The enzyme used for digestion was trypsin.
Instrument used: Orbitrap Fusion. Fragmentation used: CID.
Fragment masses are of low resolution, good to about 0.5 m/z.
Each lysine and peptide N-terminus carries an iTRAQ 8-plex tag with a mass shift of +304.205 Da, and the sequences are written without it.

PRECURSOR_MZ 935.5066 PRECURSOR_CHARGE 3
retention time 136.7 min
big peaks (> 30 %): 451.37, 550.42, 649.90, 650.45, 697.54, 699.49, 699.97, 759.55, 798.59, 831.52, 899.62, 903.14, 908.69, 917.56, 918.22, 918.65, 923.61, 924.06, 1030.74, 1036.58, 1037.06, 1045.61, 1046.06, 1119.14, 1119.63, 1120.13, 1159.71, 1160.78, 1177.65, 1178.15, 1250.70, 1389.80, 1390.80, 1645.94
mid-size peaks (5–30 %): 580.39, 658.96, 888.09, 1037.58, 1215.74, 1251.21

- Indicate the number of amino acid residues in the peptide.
  The peptide is 20 residues long.

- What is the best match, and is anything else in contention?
  EILVGDVGQTVDDPYTTFVK, 0.99

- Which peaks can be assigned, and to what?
  y1 451.37
y2 550.42
y3 697.54
y4 798.59
y5 899.62
y7 1159.71
y7^2 580.39
y9 1389.80
y13^2 888.09
b4 759.55
b7 1030.74
b9 1215.74
b10^2 658.96
b13 1645.94
b19^2 1177.65
b10-H2O^2 649.90
b11-H2O^2 699.49
b18-H2O^2 1119.14
b17-H2O^2 or y6-NH3 1045.61
y7 M+1 1160.78
y9 M+1 1390.80

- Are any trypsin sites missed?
  There are none.

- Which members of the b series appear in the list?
  b4, b7, b9, b10, b13 and b19.

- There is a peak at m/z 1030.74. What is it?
  Identity of m/z 1030.74: b7 - the first 7 residues (EILVGDV), charge 1+.

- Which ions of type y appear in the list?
  y1, y2, y3, y4, y5, y7, y9 and y13.